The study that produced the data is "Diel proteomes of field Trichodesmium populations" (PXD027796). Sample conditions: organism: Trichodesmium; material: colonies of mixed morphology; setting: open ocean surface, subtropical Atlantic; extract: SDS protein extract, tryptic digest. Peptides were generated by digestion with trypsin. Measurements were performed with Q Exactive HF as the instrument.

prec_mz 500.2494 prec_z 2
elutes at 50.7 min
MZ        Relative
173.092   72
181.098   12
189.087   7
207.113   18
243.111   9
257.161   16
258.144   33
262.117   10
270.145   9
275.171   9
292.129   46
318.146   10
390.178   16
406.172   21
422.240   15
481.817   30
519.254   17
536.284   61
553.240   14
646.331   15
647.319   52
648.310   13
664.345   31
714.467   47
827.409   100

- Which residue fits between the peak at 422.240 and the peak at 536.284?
  The match is asparagine (N): gap 114.044, residue mass 114.043.

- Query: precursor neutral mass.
  Taking the proton mass 1.00728 off the m/z and then multiplying by 2 gives 998.484 Da.

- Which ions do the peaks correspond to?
  173.092  b2
243.111  int QN
257.161  y2-H2O
258.144  y2-NH3
262.117  int NF
275.171  y2
292.129  int YQ
318.146  b3-H2O
390.178  int QNF
406.172  int YQN
422.240  y3
519.254  y4-NH3
536.284  y4
553.240  int YQNF
647.319  y5-NH3
664.345  y5
827.409  y6

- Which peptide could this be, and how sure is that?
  {"TAYQNFQK": "confident"}

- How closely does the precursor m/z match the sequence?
  Calculation gives m/z 500.2483, hence an error of +2.1 ppm.